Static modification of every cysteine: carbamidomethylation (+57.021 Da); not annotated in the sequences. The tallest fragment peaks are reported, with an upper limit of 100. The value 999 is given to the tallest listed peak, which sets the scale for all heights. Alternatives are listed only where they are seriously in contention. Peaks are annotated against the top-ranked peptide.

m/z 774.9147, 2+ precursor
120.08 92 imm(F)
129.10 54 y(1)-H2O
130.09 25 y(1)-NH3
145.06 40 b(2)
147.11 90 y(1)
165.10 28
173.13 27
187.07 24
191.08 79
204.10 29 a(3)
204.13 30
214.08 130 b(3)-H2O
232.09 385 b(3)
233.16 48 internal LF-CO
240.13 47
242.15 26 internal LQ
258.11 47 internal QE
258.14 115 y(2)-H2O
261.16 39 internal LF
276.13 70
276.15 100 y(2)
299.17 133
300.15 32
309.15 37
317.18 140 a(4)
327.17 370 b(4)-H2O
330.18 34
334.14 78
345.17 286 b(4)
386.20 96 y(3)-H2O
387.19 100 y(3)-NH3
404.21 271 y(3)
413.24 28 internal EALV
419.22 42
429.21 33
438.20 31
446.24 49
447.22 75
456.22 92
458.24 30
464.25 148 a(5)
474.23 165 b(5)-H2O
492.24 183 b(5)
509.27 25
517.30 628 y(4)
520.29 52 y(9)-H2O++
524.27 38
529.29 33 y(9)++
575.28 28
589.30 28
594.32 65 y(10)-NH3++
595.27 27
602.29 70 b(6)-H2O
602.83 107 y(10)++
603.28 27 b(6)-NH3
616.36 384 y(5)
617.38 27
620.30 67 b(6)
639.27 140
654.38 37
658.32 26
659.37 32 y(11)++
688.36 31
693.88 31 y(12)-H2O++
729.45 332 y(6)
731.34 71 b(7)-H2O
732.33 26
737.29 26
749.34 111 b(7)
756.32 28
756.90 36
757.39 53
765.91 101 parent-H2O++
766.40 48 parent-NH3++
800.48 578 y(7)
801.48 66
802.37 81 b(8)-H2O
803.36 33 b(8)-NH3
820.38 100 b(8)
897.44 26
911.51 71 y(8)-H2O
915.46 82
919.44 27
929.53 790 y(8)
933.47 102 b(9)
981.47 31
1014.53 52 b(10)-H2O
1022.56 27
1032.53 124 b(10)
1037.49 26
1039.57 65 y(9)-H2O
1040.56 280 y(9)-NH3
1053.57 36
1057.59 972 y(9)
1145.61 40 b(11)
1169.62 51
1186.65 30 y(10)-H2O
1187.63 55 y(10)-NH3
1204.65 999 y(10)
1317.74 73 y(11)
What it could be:
1. SGSLFQEALVLQEK (high)
Modifications: none; Monoisotopic mass: 1547.8195 Da; Error: -3.0 ppm; Residues whose order the peaks leave open: S1-G2

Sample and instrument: Conditions of this sample: run type: standard. Note that fragmentation was by HCD. Material: synthetic peptides.